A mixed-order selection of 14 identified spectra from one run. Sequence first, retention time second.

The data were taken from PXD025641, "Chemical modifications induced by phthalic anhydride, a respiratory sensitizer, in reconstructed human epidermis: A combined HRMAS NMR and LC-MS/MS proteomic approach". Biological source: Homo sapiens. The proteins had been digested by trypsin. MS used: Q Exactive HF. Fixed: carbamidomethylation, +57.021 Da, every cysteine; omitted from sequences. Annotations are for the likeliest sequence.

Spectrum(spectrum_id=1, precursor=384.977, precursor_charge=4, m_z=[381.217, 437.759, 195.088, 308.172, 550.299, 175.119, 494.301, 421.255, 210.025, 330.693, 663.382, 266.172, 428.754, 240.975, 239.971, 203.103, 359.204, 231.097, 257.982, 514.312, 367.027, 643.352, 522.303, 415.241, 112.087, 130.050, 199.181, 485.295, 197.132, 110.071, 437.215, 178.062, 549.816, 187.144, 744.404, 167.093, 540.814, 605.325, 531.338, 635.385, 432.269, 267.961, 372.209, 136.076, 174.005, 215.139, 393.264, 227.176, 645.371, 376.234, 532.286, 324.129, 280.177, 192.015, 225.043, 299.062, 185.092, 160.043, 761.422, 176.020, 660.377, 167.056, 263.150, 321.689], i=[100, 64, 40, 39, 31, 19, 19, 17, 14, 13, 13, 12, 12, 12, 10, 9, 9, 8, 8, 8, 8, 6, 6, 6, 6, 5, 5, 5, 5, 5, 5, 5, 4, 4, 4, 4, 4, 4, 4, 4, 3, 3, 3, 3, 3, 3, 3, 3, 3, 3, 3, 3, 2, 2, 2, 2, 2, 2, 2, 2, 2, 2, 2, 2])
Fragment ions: [(175.119, "y_1+"), (432.269, "y_3+"), (531.338, "y_4+"), (266.172, "y_4++"), (660.377, "y_5+"), (330.693, "y_5++"), (761.422, "y_6+"), (381.217, "y_6++"), (437.759, "y_7++"), (494.301, "y_8++"), (195.088, "b_2+"), (308.172, "b_3+"), (421.255, "b_4+"), (550.299, "b_5+"), (663.382, "b_6+"), (415.241, "y_3-NH3+"), (514.312, "y_4-NH3+"), (643.352, "y_5-NH3+"), (321.689, "y_5-H2O++"), (744.404, "y_6-NH3+"), (372.209, "y_6-H2O++"), (428.754, "y_7-H2O++"), (485.295, "y_8-H2O++"), (549.816, "y_9-H2O++"), (532.286, "b_5-H2O+"), (645.371, "b_6-H2O+"), (167.093, "a_2+"), (280.177, "a_3+"), (393.264, "a_4+"), (522.303, "a_5+"), (635.385, "a_6+"), (187.144, "int(LT-CO)"), (199.181, "int(IL-CO)"), (203.103, "int(TE-CO)"), (215.139, "int(LT)"), (227.176, "int(IL)"), (231.097, "int(TE)"), (110.071, "immonium H"), (112.087, "immonium R-NH3")]
Best hit: GHILELLTEVTRR (99%)
RT: 109.2 min

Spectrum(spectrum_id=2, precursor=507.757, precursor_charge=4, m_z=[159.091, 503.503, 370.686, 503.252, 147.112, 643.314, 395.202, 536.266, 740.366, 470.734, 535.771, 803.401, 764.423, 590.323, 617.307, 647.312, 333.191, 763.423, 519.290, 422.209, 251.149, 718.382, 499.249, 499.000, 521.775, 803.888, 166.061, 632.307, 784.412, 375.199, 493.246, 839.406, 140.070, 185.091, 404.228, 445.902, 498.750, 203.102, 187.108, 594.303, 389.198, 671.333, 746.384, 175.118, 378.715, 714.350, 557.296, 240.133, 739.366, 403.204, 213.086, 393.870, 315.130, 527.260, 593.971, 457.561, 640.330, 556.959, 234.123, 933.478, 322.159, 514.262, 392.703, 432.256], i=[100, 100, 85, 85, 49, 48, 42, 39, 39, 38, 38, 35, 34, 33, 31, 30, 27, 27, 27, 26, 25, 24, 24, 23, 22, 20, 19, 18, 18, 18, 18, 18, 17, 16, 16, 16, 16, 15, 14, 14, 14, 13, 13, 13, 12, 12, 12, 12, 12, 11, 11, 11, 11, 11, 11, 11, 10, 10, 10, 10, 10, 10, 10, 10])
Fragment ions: [(147.112, "y_1+"), (333.191, "y_2+"), (404.228, "y_3+"), (647.312, "y_5+"), (746.384, "y_6+"), (803.401, "y_7+"), (470.734, "y_8++"), (617.307, "y_11++"), (457.561, "y_12+++"), (714.350, "y_13++"), (514.262, "y_14+++"), (556.959, "y_15+++"), (499.249, "b_14+++"), (213.086, "b_2-H2O+"), (640.330, "b_6-H2O+"), (389.198, "b_7-H2O++"), (933.478, "b_9-H2O+"), (535.771, "b_10-H2O++"), (536.266, "b_10-NH3++"), (739.366, "b_14-H2O++"), (803.888, "b_15-H2O++"), (839.406, "b_16-H2O++"), (203.102, "a_2+"), (503.252, "precursor-H2O++++"), (503.503, "precursor-NH3++++"), (315.130, "int(NEA)"), (159.091, "immonium W"), (557.296, "y_15+++ M+1")]
Best hit: ETEKLGHGVHHGVNEAWK (99%)
RT: 37.1 min

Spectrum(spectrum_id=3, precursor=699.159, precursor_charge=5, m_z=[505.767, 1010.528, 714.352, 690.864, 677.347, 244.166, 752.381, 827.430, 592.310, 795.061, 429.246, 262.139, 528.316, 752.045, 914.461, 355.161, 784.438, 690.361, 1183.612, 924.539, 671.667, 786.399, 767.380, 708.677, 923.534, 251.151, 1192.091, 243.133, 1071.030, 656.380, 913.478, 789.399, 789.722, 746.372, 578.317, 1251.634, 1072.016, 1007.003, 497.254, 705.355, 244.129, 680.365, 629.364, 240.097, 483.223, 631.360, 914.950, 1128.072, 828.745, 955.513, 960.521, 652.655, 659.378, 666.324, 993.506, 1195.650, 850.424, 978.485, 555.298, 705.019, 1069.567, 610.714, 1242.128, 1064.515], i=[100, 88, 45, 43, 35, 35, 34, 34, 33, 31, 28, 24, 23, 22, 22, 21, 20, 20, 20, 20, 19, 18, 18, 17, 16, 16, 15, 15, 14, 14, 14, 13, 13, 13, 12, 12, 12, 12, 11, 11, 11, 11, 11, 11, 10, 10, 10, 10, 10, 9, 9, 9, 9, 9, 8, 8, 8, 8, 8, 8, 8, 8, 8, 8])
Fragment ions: [(244.166, "y_2+"), (429.246, "y_4+"), (528.316, "y_5+"), (656.380, "y_6+"), (784.438, "y_7+"), (913.478, "y_8+"), (1010.528, "y_9+"), (505.767, "y_9++"), (555.298, "y_10++"), (251.151, "b_2+"), (1064.515, "b_9+"), (786.399, "b_13++"), (850.424, "b_14++"), (914.461, "b_15++"), (978.485, "b_16++"), (652.655, "b_16+++"), (1007.003, "b_17++"), (671.667, "b_17+++"), (1071.030, "b_18++"), (714.352, "b_18+++"), (752.045, "b_19+++"), (1192.091, "b_20++"), (795.061, "b_20+++"), (993.506, "y_9-NH3+"), (497.254, "y_9-NH3++"), (243.133, "int(LE)"), (355.161, "int(PEQ)"), (483.223, "int(PEQQ)"), (752.381, "b_19+++ M+1")]
Best hit: HLEEQEGQLKHLEQQQGQLEVPEQQVGQPK (99%)
Probable second peptide in the scan: TLNNKFASFIDK/2 at m/z 699.38, with y_2+ 262.139, y_6+ 680.365, y_7+ 827.430, y_9+ 1069.567, y_10+ 1183.612, b_11+ 1251.634
RT: 87.5 min

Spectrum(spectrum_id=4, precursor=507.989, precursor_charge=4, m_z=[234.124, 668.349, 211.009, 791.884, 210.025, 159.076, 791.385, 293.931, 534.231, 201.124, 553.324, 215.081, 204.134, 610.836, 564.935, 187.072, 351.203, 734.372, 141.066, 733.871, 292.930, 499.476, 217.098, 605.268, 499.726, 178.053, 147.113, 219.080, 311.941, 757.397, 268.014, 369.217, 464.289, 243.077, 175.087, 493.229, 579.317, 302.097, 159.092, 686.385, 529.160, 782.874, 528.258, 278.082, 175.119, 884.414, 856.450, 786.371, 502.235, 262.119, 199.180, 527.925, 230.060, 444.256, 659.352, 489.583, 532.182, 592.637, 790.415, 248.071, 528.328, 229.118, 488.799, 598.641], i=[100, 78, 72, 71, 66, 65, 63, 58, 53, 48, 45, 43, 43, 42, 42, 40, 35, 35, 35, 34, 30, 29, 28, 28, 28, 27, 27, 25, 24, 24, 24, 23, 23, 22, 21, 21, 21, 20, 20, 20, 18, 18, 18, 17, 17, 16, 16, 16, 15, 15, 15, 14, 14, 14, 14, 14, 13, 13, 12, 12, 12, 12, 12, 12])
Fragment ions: [(147.113, "y_1+"), (204.134, "y_2+"), (351.203, "y_3+"), (464.289, "y_4+"), (579.317, "y_5+"), (488.799, "y_8++"), (553.324, "y_9++"), (369.217, "y_9+++"), (610.836, "y_10++"), (668.349, "y_11++"), (733.871, "y_12++"), (489.583, "y_12+++"), (791.385, "y_13++"), (527.925, "y_13+++"), (884.414, "y_15++"), (262.119, "b_2+"), (659.352, "y_11-H2O++"), (782.874, "y_13-NH3++"), (234.124, "a_2+"), (302.097, "int(GED)"), (528.258, "y_13+++ M+1"), (734.372, "y_12++ M+1"), (791.884, "y_13++ M+1")]
Best hit: NFGEDMDDERLKDLFGK (99%)
RT: 113.5 min

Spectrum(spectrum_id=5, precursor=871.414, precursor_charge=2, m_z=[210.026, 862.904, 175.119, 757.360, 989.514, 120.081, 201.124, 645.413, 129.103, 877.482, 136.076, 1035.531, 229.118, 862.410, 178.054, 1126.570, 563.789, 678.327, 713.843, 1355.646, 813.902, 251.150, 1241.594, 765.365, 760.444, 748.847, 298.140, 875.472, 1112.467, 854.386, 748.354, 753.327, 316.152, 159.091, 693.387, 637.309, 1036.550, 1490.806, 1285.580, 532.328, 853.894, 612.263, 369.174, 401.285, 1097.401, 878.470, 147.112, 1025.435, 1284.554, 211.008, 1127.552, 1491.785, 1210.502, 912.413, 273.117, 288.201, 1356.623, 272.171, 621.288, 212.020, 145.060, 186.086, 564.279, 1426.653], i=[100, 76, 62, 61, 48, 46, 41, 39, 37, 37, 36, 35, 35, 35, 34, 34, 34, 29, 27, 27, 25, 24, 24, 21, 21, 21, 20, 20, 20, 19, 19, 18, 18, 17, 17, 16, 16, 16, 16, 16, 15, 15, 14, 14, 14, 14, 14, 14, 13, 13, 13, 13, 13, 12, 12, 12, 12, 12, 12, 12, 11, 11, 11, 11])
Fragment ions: [(175.119, "y_1+"), (288.201, "y_2+"), (401.285, "y_3+"), (532.328, "y_4+"), (645.413, "y_5+"), (760.444, "y_6+"), (875.472, "y_7+"), (989.514, "y_8+"), (1126.570, "y_9+"), (563.789, "y_9++"), (1241.594, "y_10+"), (1355.646, "y_11+"), (678.327, "y_11++"), (1426.653, "y_12+"), (713.843, "y_12++"), (757.360, "y_13++"), (813.902, "y_14++"), (229.118, "b_2+"), (316.152, "b_3+"), (753.327, "b_7+"), (1097.401, "b_10+"), (1210.502, "b_11+"), (748.354, "y_13-H2O++"), (748.847, "y_13-NH3++"), (298.140, "b_3-H2O+"), (369.174, "b_4-H2O+"), (201.124, "a_2+"), (862.410, "precursor-H2O++"), (862.904, "precursor-NH3++"), (186.086, "int(AN)")]
Best hit: DLSANDHNDDIMLIR (99%)
RT: 97.0 min

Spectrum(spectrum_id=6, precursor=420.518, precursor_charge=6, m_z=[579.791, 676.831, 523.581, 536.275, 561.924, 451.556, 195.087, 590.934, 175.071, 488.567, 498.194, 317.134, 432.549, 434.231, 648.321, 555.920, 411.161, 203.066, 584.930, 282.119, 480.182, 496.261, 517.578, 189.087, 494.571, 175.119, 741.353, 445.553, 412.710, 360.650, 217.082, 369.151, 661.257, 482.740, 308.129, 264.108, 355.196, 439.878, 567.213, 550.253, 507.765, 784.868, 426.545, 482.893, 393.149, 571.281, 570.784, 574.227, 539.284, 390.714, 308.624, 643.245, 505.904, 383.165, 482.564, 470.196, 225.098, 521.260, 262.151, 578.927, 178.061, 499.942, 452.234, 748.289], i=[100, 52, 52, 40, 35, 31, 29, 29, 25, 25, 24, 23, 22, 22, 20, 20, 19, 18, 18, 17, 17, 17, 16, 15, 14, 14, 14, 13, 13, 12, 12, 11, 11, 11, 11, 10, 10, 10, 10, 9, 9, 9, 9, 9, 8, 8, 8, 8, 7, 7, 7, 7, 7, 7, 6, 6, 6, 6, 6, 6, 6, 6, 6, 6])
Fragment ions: [(175.119, "y_1+"), (262.151, "y_2+"), (496.261, "y_4+"), (390.714, "y_6++"), (434.231, "y_7++"), (507.765, "y_8++"), (536.275, "y_9++"), (579.791, "y_10++"), (648.321, "y_11++"), (432.549, "y_11+++"), (676.831, "y_12++"), (451.556, "y_12+++"), (741.353, "y_13++"), (494.571, "y_13+++"), (784.868, "y_14++"), (523.581, "y_14+++"), (561.924, "y_15+++"), (590.934, "y_16+++"), (175.071, "b_2+"), (369.151, "b_4+"), (748.289, "b_7+"), (570.784, "y_10-H2O++"), (571.281, "y_10-NH3++"), (567.213, "b_6-H2O+"), (189.087, "int(SE-CO)"), (195.087, "int(GH)"), (203.066, "int(SD)"), (217.082, "int(SE)"), (225.098, "int(HS)"), (264.108, "int(SGH-H2O)"), (282.119, "int(SGH)"), (411.161, "int(GHSE)")]
Best hit: SSGHSEYSDSEGHSGFSQRPHSR (99%)
RT: 28.4 min

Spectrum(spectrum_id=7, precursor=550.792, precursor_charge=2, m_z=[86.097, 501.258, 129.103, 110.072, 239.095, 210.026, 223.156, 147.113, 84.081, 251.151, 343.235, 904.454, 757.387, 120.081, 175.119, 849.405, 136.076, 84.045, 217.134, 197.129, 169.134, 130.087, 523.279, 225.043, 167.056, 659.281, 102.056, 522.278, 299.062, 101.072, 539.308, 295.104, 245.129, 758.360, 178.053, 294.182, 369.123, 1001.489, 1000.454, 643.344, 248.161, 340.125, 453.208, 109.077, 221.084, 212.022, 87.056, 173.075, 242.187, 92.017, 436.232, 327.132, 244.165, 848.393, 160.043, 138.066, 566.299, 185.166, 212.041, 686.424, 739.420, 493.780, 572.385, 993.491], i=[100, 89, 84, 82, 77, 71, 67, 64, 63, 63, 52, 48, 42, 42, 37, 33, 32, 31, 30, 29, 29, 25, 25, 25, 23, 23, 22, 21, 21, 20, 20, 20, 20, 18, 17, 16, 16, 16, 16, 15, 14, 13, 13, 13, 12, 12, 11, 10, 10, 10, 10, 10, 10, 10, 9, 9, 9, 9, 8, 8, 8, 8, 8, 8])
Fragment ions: [(147.113, "y_1+"), (343.235, "y_3+"), (643.344, "y_6+"), (757.387, "y_7+"), (904.454, "y_8+"), (501.258, "y_9++"), (197.129, "b_2+"), (129.103, "y_1-H2O+"), (130.087, "y_1-NH3+"), (169.134, "a_2+"), (659.281, "int(PFNGQD)"), (84.045, "immonium Q-NH3"), (84.081, "immonium K-NH3"), (87.056, "immonium N"), (101.072, "immonium Q"), (120.081, "immonium F")]
Best hit: VPFNGQDPVK (99%)
RT: 60.1 min

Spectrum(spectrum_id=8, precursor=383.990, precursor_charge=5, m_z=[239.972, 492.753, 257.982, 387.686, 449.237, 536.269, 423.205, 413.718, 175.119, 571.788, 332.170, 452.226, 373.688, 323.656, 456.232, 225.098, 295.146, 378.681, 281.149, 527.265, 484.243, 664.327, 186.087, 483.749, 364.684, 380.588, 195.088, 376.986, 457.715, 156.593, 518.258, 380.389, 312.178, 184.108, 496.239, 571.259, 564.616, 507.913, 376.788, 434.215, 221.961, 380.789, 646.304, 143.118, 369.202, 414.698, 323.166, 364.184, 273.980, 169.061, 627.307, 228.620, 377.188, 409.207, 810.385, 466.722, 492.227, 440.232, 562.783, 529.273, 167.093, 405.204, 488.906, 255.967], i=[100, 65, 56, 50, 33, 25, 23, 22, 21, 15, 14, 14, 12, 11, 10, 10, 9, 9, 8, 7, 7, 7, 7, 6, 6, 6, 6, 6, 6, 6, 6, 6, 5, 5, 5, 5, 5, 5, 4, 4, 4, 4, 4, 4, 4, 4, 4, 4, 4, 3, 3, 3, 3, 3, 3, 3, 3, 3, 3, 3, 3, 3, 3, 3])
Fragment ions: [(175.119, "y_1+"), (312.178, "y_2+"), (156.593, "y_2++"), (369.202, "y_3+"), (456.232, "y_4+"), (228.620, "y_4++"), (571.259, "y_5+"), (364.184, "y_6++"), (413.718, "y_7++"), (449.237, "y_8++"), (492.753, "y_9++"), (536.269, "y_10++"), (571.788, "y_11++"), (664.327, "y_13++"), (488.906, "y_14+++"), (507.913, "y_15+++"), (564.616, "y_17+++"), (225.098, "b_2+"), (452.226, "b_5+"), (295.146, "b_6++"), (646.304, "b_7+"), (323.656, "b_7++"), (387.686, "b_8++"), (423.205, "b_9++"), (466.722, "b_10++"), (405.204, "y_7-NH3++"), (440.232, "y_8-H2O++"), (483.749, "y_9-H2O++"), (484.243, "y_9-NH3++"), (527.265, "y_10-H2O++"), (562.783, "y_11-H2O++"), (627.307, "y_12-NH3++"), (434.215, "b_5-H2O+"), (378.681, "b_8-H2O++"), (457.715, "b_10-H2O++"), (380.389, "precursor-H2O^5"), (380.588, "precursor-NH3^5"), (167.093, "int(GH-CO)"), (186.087, "int(GQ)"), (195.088, "int(GH)"), (380.789, "precursor-NH3^5 M+1")]
Best hit: HSGIGHGQASSAVRDSGHR (99%)
RT: 15.0 min

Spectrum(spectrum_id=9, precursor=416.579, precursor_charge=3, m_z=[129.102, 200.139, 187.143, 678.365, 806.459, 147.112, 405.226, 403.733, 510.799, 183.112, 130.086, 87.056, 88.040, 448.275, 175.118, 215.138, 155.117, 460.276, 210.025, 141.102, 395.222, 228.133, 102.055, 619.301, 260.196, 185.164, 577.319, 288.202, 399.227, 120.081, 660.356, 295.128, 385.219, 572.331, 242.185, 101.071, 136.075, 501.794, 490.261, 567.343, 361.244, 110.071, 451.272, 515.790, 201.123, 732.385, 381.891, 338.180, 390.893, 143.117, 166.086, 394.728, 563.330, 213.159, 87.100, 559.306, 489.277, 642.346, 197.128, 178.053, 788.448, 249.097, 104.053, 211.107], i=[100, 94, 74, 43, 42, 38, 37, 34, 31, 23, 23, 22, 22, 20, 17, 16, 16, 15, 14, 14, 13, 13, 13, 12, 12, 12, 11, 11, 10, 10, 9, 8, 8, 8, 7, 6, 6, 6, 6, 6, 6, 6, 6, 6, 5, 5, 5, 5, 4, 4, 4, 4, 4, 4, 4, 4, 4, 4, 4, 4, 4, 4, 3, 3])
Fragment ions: [(147.112, "y_1+"), (260.196, "y_2+"), (361.244, "y_3+"), (448.275, "y_4+"), (577.319, "y_5+"), (678.365, "y_6+"), (806.459, "y_7+"), (403.733, "y_7++"), (460.276, "y_8++"), (510.799, "y_9++"), (567.343, "y_10++"), (228.133, "b_2+"), (129.102, "y_1-H2O+"), (130.086, "y_1-NH3+"), (242.185, "y_2-H2O+"), (559.306, "y_5-H2O+"), (660.356, "y_6-H2O+"), (788.448, "y_7-H2O+"), (394.728, "y_7-H2O++"), (395.222, "y_7-NH3++"), (451.272, "y_8-H2O++"), (501.794, "y_9-H2O++"), (211.107, "b_2-NH3+"), (87.056, "a_1+"), (200.139, "a_2+"), (187.143, "int(LT-CO)"), (197.128, "int(LT-H2O)"), (215.138, "int(LT)"), (102.055, "immonium E")]
Best hit: NLTIKTESTLK (99%)
RT: 50.1 min

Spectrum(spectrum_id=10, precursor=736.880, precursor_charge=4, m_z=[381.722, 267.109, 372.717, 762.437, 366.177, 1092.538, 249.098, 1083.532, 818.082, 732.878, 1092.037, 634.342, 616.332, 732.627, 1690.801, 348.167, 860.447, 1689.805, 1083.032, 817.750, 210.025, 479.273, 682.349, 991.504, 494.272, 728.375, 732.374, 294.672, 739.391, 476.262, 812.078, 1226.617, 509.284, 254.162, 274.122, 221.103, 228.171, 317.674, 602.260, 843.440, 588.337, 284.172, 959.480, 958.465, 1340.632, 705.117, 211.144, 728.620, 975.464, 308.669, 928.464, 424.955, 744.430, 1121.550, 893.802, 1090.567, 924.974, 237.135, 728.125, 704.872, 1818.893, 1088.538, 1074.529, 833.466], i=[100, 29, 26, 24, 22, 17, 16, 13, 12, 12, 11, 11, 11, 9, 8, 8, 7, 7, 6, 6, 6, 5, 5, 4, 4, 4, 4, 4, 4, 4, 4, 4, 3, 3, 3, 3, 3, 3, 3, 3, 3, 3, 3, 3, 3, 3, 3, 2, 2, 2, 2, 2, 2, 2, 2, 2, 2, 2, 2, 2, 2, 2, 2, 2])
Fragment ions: [(284.172, "y_2+"), (509.284, "y_4+"), (762.437, "y_6+"), (381.722, "y_6++"), (991.504, "y_8+"), (1090.567, "y_9+"), (682.349, "y_11++"), (860.447, "y_14++"), (924.974, "y_15++"), (817.750, "y_20+++"), (267.109, "b_2+"), (366.177, "b_3+"), (494.272, "b_4+"), (1340.632, "b_11+"), (1092.037, "b_18++"), (249.098, "b_2-H2O+"), (348.167, "b_3-H2O+"), (476.262, "b_4-H2O+"), (833.466, "b_7-H2O+"), (1083.032, "b_18-H2O++"), (1083.532, "b_18-NH3++"), (732.374, "precursor-H2O++++"), (732.627, "precursor-NH3++++"), (211.144, "int(PL)"), (228.171, "int(VK)"), (237.135, "int(HV)"), (254.162, "int(PR)"), (274.122, "int(IC)"), (479.273, "int(PRPQ)"), (616.332, "int(PRPQH)"), (732.878, "precursor-NH3++++ M+1"), (818.082, "y_20+++ M+1"), (1092.538, "b_18++ M+1")]
Best hit: EHVKPLFNMEDKICLVNDPRPQHK (99%)
RT: 83.6 min

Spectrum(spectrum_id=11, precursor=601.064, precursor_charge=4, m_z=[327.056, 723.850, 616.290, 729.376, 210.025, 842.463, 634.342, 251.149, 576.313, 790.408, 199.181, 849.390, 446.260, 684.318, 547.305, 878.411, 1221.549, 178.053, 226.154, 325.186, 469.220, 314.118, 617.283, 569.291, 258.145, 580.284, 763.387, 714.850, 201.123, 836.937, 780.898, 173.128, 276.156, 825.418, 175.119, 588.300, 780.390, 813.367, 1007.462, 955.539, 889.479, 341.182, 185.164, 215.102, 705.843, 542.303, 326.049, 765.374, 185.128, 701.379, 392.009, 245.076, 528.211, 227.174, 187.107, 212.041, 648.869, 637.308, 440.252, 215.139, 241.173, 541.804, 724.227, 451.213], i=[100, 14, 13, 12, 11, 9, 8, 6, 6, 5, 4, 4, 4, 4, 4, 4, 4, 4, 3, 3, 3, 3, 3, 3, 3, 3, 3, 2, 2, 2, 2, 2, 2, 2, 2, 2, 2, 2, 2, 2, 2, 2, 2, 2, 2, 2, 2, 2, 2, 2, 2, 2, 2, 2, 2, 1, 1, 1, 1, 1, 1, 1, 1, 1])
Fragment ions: [(276.156, "y_2+"), (446.260, "y_4+"), (547.305, "y_5+"), (634.342, "y_6+"), (763.387, "y_7+"), (878.411, "y_8+"), (1007.462, "y_9+"), (1221.549, "y_11+"), (723.850, "y_13++"), (780.390, "y_14++"), (836.937, "y_15++"), (251.149, "b_2+"), (469.220, "b_4+"), (616.290, "b_5+"), (729.376, "b_6+"), (842.463, "b_7+"), (955.539, "b_8+"), (258.145, "y_2-H2O+"), (714.850, "y_13-H2O++"), (451.213, "b_4-H2O+"), (588.300, "a_5+"), (701.379, "a_6+"), (341.182, "int(PKD)"), (440.252, "int(PKDV)"), (569.291, "int(PKDVE)"), (684.318, "int(PKDVED)"), (780.898, "y_14++ M+1")]
Best hit: HLSMFILLPKDVEDESTGLEK (99%)
RT: 125.8 min

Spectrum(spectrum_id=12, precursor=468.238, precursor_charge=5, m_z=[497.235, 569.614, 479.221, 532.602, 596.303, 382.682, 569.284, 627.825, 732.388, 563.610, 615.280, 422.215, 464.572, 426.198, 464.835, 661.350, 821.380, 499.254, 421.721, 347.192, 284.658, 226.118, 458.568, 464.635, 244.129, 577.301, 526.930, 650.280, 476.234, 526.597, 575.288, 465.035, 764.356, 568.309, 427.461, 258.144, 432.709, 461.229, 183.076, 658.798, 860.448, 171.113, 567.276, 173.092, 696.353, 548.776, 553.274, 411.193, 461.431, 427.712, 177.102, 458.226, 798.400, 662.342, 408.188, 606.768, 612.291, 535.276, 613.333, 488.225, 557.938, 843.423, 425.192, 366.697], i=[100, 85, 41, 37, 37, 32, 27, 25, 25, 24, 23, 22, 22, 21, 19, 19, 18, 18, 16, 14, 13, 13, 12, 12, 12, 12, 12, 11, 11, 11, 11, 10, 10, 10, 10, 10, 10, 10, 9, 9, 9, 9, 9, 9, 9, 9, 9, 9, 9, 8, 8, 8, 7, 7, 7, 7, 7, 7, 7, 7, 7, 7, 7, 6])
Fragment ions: [(347.192, "y_3+"), (476.234, "y_4+"), (661.350, "y_6+"), (732.388, "y_7+"), (366.697, "y_7++"), (860.448, "y_8+"), (499.254, "y_9++"), (577.301, "y_11++"), (627.825, "y_12++"), (696.353, "y_13++"), (464.572, "y_13+++"), (798.400, "y_15++"), (532.602, "y_15+++"), (575.288, "y_16+++"), (258.144, "y_2-H2O+"), (458.226, "y_4-H2O+"), (843.423, "y_8-NH3+"), (421.721, "y_8-H2O++"), (422.215, "y_8-NH3++"), (183.076, "b_2-H2O+"), (426.198, "b_4-H2O+"), (497.235, "b_5-H2O+"), (596.303, "b_6-H2O+"), (612.291, "b_12-H2O++"), (173.092, "a_2+"), (464.635, "precursor-H2O^5"), (464.835, "precursor-NH3^5"), (171.113, "int(AV)"), (244.129, "int(DK)"), (465.035, "precursor-NH3^5 M+1")]
Best hit: EADKAVQGFHTGVHQAGKEAEK (99%)
RT: 39.1 min

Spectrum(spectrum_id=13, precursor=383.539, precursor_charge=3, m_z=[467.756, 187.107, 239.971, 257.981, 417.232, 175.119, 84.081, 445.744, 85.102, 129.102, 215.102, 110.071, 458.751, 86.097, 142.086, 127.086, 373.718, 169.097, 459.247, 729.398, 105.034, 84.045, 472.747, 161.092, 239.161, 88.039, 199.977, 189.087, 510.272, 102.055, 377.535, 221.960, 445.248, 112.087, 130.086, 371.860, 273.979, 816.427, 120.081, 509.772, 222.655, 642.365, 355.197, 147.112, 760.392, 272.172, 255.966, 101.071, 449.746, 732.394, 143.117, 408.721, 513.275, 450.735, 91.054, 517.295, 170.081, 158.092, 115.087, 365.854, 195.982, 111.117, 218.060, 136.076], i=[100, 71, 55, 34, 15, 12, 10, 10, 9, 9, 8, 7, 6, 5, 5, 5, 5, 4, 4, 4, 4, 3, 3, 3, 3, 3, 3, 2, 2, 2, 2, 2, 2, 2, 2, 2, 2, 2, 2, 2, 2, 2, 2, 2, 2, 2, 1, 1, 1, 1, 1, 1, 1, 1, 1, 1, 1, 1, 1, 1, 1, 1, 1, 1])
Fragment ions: [(175.119, "y_1+"), (373.718, "y_6++"), (417.232, "y_7++"), (467.756, "y_8++"), (517.295, "y_9++"), (215.102, "b_2+"), (158.092, "y_1-NH3+"), (642.365, "y_5-NH3+"), (729.398, "y_6-NH3+"), (816.427, "y_7-NH3+"), (408.721, "y_7-NH3++"), (458.751, "y_8-H2O++"), (459.247, "y_8-NH3++"), (88.039, "a_1+"), (187.107, "a_2+"), (377.535, "precursor-H2O+++"), (161.092, "int(TS-CO)"), (189.087, "int(TS)"), (84.045, "immonium Q-NH3"), (86.097, "immonium L/I"), (101.071, "immonium Q"), (112.087, "immonium R-NH3")]
Best hit: DVTSSSRQIR (99%)
RT: 26.1 min

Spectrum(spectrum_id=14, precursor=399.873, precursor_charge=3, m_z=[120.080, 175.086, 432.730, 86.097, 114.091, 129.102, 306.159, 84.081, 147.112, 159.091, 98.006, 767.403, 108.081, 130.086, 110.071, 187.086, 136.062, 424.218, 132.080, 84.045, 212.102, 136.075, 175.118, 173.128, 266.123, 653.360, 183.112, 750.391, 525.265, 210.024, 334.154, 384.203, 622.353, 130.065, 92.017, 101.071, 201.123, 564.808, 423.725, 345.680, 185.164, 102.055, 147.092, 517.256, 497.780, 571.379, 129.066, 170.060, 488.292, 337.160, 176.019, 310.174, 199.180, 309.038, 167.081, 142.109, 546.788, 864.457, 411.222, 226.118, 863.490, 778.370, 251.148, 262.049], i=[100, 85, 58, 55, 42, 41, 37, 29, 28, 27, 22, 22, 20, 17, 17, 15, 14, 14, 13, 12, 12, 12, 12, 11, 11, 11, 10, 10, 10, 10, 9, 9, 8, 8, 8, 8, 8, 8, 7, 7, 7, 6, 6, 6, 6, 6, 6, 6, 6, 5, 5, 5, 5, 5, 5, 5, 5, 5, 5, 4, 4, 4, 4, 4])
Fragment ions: [(147.112, "y_1+"), (310.174, "y_2+"), (411.222, "y_3+"), (525.265, "y_4+"), (653.360, "y_5+"), (767.403, "y_6+"), (384.203, "y_6++"), (864.457, "y_7+"), (432.730, "y_7++"), (334.154, "b_2+"), (129.102, "y_1-H2O+"), (130.086, "y_1-NH3+"), (423.725, "y_7-H2O++"), (424.218, "y_7-NH3++"), (306.159, "a_2+"), (84.081, "immonium K-NH3"), (120.080, "immonium F"), (136.075, "immonium Y"), (159.091, "immonium W")]
Best hit: FWPNKNTYK (98%)
RT: 54.8 min